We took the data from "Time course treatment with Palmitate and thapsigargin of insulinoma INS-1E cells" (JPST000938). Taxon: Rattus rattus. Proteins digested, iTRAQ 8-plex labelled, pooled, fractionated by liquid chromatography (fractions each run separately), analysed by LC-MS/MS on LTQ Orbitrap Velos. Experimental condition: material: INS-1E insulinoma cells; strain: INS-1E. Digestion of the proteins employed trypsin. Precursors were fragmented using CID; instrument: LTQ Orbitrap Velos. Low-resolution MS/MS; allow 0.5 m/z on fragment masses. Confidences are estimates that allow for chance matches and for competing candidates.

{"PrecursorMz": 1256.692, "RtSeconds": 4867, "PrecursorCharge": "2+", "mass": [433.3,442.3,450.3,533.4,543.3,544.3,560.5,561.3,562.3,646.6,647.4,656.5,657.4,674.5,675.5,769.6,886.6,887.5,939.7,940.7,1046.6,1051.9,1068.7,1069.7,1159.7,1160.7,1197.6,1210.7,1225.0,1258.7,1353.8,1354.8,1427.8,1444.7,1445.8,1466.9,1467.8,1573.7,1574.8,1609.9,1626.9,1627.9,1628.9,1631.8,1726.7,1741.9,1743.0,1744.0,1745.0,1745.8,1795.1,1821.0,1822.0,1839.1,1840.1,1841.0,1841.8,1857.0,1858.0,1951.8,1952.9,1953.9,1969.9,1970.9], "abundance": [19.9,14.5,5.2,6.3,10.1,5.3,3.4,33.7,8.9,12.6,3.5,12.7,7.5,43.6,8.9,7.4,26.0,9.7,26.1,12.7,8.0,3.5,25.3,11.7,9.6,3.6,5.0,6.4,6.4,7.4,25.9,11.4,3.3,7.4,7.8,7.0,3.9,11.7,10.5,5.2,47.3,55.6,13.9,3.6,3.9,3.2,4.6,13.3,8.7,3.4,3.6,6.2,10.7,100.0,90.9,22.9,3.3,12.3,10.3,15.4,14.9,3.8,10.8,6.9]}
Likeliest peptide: (itraq8)-QQLPDC(cam)IVGEEGLILTPLGR 99%
PTMs: an iTRAQ 8-plex tag on the N-terminus and carbamidomethylation on C6 | Monoisotopic mass: 2511.3674 Da | Neutral mass: 2511.369 Da | Stretches of unproven order: G12-L13, L15-T16, P17-R20
Peak annotations: y4+ = 442.3; y7+ = 769.6; y9+ = 939.7; y10+ = 1068.7; y11+ = 1197.6; y13+ = 1353.8; y14+ = 1466.9; y15+ = 1626.9; y16+ = 1741.9; y17+ = 1839.1; b1+ = 433.3; b2+ = 561.3; b3+ = 674.5; b5+ = 886.6; b6+ = 1046.6; b7+ = 1159.7; b8+ = 1258.7; b10+ = 1444.7; b11+ = 1573.7; b13+ = 1744.0; b14+ = 1857.0; y15-NH3+ = 1609.9; y17-H2O+ = 1821.0; y17-NH3+ = 1822.0; b10-NH3+ = 1427.8; a2+ = 533.4; a3+ = 646.6; y5+ or b2-H2O+ = 543.3; y6+ or b3-H2O+ = 656.5; b2+ isotope = 562.3; b3+ isotope = 675.5; b5+ isotope = 887.5; y9+ isotope = 940.7; y10+ isotope = 1069.7; b7+ isotope = 1160.7; y13+ isotope = 1354.8; b10+ isotope = 1445.8; y14+ isotope = 1467.8; b11+ isotope = 1574.8; y15+ isotope = 1627.9; b13+ isotope = 1745.0; y17+ isotope = 1840.1; b14+ isotope = 1858.0